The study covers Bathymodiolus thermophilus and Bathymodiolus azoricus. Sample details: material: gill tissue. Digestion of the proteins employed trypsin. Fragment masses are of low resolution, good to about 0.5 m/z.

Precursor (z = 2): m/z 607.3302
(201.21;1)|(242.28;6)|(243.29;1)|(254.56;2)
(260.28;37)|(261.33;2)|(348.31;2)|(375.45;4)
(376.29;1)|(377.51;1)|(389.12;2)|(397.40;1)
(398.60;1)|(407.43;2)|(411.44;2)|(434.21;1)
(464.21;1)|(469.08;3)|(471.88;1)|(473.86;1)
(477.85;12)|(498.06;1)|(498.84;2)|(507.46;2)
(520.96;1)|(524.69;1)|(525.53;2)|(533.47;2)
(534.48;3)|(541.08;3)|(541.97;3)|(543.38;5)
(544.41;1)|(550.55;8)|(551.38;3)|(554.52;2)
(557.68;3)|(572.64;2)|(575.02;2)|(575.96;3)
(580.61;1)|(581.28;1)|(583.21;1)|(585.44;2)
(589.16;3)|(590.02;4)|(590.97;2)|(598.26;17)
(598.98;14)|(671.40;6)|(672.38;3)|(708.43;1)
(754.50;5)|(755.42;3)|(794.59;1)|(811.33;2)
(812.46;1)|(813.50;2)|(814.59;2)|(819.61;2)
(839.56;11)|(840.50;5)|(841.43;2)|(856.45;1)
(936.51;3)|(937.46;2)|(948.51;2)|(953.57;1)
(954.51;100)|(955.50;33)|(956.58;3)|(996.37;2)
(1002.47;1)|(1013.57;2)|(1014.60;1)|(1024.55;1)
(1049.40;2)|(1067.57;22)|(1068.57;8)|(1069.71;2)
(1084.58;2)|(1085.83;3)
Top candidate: LSAERNPADLK (confidence 99%)
PTMs: none | Precursor mass error: -0.3 ppm | Matched intensity: 68% | Cleavages seen: 7 of 10 | Precursor neutral mass: 1212.646 Da
Assignments:
  242.28 y2-H2O
  260.28 y2
  407.43 y7++
  477.85 b9++
  507.46 y9++
  543.38 y5
  544.41 y5 M+1
  550.55 y10++
  598.26 parent-H2O++
  671.40 b6
  672.38 b6 M+1
  813.50 y7
  839.56 b8
  840.50 b8 M+1
  936.51 b9-H2O
  954.51 b9
  955.50 b9 M+1
  1067.57 b10
  1068.57 b10 M+1